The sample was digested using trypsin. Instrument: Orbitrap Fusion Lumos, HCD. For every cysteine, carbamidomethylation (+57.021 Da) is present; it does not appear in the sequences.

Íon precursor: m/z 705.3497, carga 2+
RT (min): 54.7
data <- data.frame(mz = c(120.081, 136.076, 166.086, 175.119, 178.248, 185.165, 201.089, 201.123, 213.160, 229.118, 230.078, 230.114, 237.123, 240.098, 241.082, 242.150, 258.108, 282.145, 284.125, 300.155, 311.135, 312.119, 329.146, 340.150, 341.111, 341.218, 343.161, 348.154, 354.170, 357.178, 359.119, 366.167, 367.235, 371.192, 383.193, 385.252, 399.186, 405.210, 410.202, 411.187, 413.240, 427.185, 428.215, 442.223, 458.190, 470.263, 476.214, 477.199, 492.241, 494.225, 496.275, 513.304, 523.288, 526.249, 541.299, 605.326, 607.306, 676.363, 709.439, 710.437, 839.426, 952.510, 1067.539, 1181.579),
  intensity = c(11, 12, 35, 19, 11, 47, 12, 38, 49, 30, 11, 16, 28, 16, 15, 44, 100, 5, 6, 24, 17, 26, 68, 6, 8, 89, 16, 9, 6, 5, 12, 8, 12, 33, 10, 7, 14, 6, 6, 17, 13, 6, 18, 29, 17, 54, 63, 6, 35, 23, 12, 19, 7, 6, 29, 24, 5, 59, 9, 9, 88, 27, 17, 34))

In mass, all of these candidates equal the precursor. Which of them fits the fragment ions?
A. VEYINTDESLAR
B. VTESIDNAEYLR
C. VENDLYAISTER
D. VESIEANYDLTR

Option C, VENDLYAISTER.

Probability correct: 0.99
Ions assigned:
- 136.076: immonium Y
- 175.119: y1
- 201.123: a2
- 229.118: b2
- 341.111: int. END-18
- 343.161: b3
- 359.119: int. END
- 405.210: y3
- 458.190: b4
- 492.241: y4
- 605.326: y5
- 676.363: y6
- 839.426: y7
- 952.510: y8
- 1067.539: y9
- 1181.579: y10